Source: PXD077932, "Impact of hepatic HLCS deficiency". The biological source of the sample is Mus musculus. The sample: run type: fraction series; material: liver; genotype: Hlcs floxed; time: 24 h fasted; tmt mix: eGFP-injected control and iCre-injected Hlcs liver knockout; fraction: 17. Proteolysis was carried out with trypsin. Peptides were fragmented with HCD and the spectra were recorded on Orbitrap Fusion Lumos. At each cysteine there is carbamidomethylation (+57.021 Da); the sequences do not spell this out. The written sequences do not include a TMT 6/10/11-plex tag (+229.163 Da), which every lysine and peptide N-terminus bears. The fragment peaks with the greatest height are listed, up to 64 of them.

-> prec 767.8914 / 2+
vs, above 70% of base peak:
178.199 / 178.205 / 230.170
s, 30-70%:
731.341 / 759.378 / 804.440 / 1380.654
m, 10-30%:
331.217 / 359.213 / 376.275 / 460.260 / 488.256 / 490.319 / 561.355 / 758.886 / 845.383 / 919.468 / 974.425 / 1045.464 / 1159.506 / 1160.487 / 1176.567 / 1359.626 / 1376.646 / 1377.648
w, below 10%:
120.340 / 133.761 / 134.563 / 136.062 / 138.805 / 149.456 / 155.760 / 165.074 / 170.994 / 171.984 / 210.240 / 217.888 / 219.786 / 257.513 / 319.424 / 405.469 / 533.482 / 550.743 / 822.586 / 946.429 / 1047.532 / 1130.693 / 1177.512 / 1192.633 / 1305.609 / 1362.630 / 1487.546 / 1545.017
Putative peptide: EEQDNEANK
Reliability: 0.99
Chemical formula: C57[13C]8H105N15[15N]2O25
Calculated monoisotopic mass: 1533.7677 Da
Mass error: +0.4 ppm
Share of listed intensity explained: 47%
Cleavages seen: 8 of 8
Measured neutral mass: 1533.768 Da
Stretches of unproven order: none
Ions assigned: tag ion 230.17, b(4) 731.34, p-NH3++ 759.38, y(5) 804.44, b(6) 974.43, y(3) 561.36, b(1) 359.21, b(2) 488.26, y(1) 376.28, b(8) 1159.51, a(1) 331.22, p-H2O++ 758.89, y(6) 919.47, y(8) 1176.57, y(2) 490.32, b(5) 845.38, a(2) 460.26, b(7) 1045.46, a(6) 946.43, y(7) 1047.53